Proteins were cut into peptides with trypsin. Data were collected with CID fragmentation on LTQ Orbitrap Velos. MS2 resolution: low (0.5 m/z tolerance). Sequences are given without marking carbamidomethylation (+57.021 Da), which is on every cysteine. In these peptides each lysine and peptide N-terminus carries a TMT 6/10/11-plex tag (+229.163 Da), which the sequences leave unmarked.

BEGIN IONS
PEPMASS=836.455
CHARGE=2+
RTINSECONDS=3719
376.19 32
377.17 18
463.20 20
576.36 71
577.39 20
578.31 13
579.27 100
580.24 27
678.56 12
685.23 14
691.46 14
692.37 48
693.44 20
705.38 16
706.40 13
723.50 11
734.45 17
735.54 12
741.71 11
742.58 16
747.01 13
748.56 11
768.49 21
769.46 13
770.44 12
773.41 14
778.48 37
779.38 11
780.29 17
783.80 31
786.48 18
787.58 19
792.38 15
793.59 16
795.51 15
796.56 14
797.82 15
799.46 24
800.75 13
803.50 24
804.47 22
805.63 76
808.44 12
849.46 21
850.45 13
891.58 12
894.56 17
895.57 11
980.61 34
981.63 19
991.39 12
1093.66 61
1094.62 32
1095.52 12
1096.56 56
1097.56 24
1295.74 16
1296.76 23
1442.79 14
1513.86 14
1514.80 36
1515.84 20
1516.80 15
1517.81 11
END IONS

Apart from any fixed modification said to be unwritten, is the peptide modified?
No, nothing to report.

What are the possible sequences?
FSDLMASDLSK (99%)

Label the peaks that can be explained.
376.19 (y1) | 463.20 (y2) | 576.36 (y3) | 577.39 (y3 isotope) | 579.27 (b3) | 580.24 (b3 isotope) | 691.46 (y4) | 692.37 (b4) | 693.44 (b4 isotope) | 778.48 (y5) | 779.38 (y5 isotope) | 849.46 (y6) | 850.45 (y6 isotope) | 894.56 (b6) | 895.57 (b6 isotope) | 980.61 (y7) | 981.63 (y7 isotope) | 1093.66 (y8) | 1094.62 (y8 isotope) | 1096.56 (b8) | 1097.56 (b8 isotope) | 1295.74 (y10) | 1296.76 (b10)